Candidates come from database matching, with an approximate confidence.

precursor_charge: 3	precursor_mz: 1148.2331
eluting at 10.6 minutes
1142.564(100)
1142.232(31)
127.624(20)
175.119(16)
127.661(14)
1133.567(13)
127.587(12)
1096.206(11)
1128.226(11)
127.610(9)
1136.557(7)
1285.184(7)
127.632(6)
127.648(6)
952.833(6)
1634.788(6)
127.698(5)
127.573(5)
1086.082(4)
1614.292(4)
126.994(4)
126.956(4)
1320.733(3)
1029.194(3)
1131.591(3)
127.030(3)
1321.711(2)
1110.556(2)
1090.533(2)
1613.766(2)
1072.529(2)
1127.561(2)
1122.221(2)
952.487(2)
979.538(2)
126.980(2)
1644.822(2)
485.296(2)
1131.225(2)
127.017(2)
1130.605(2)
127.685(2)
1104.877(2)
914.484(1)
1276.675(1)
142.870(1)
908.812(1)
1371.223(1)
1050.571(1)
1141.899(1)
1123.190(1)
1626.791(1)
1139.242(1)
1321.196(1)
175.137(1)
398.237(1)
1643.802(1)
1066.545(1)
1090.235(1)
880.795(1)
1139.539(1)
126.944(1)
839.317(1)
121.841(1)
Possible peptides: {"NNETENTAPATEAAAPAQAQQPATGGRGPRGPRR": "60%", "other": "40%"}
Observed mass: 3441.677 Da
Peak annotations:
m/z 175.119: y_1
m/z 398.237: y_7++
m/z 485.296: y_4
m/z 979.538: y_19++
m/z 1029.194: y_31+++
m/z 1050.571: y_21++
m/z 1086.082: y_22++
m/z 1142.232: precursor-H2O+++
m/z 1142.564: precursor-NH3+++
m/z 1276.675: y_26-NH3++
m/z 1285.184: y_26++
m/z 1371.223: y_28++
m/z 1634.788: b_33++

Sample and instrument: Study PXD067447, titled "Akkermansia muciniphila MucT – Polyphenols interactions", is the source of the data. Taxon: Akkermansia muciniphila ATCC BAA-835. The sample: strain: MucT (ATCC BAA-835); material: cells; medium: basal medium; treatment: vehicle control; time: 12 h. Protease: trypsin. The mass spectrometer used was Orbitrap Exploris 480, with HCD as the fragmentation method.